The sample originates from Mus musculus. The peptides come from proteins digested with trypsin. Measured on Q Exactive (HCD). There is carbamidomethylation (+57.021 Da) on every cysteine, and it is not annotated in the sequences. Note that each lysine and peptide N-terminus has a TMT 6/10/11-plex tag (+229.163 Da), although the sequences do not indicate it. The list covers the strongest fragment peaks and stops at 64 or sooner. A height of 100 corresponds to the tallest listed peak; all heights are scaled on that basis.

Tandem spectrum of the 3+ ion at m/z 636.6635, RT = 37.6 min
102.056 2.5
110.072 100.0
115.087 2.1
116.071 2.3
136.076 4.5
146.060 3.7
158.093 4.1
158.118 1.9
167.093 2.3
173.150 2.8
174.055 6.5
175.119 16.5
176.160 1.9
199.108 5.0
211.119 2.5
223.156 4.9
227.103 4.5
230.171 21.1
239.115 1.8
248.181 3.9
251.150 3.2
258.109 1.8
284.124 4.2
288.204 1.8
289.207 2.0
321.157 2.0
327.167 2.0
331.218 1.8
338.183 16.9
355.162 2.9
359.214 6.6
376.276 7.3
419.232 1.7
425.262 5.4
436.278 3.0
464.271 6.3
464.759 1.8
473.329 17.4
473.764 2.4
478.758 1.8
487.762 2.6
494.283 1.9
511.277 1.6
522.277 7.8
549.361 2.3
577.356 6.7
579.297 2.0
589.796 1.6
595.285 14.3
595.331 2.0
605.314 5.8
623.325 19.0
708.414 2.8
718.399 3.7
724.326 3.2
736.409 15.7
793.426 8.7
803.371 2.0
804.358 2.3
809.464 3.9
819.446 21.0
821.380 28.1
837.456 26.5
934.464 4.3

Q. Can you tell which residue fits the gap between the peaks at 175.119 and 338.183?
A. Measured gap 163.064 versus residue mass 163.063: a match to tyrosine (Y).

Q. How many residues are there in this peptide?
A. It contains 14 residues.

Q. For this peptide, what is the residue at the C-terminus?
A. R = arginine.

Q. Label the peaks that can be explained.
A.
- y1 +R, 175.119
- y2 +Y, 338.183
- y5 +GAE, 595.285
- y6 +Q(+0.98), 724.326
- y7 +P, 821.380
- y8 +L, 934.464
- b1 +E, 359.214
- b2 +Y, 522.277
- b3 +T, 623.325
- b4 +L, 736.409
- b5 +T, 837.456
- b6 2+ +H, 487.762
- y1-NH3, 158.093
- y2-NH3, 321.157
- y7-H2O, 803.371
- y7-NH3, 804.358
- b3-H2O, 605.314
- b4-H2O, 718.399
- b5-H2O, 819.446
- b6-H2O 2+, 478.758
- a1, 331.218
- a2, 494.283
- a3, 595.331
- a4, 708.414
- a5, 809.464
- int. PQ(+0.98)-CO, 199.108
- int. TH-CO, 211.119
- int. HL-CO, 223.156
- int. PQ(+0.98), 227.103
- int. TH, 239.115
- int. HL, 251.150
- int. Q(+0.98)GA, 258.109
- int. PQ(+0.98)G, 284.124
- int. PQ(+0.98)GA, 355.162
- Imm-E, 102.056
- Imm-H, 110.072
- Imm-Y, 136.076
- tag ion, 230.171

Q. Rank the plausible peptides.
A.
1. EYTLTHLPQ(+0.98)GAEYR - near certain

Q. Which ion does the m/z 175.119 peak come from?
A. Peak m/z 175.119 -> y1: the last residue (R), charge 1+.

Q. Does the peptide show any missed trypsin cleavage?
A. Zero.